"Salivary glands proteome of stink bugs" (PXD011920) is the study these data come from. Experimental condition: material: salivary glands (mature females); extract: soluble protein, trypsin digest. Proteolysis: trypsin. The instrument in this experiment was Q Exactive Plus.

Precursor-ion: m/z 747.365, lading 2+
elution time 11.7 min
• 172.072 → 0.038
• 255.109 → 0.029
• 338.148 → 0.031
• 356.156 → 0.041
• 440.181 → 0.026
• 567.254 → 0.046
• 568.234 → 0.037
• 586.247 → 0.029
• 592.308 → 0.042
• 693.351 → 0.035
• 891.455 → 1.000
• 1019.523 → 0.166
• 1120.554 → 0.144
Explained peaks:
592.31: y5
693.35: y6
891.46: y8
1019.52: y9
1120.55: y10
172.07: b2
255.11: b3-H2O
356.16: b4-H2O
586.25: b6-NH3
Top candidate: GNTTTQPTTSTQTR (high)
Theoretical neutral mass: 1492.7118 Da | Intensity explained: 92% | Bonds covered: 6 of 13 | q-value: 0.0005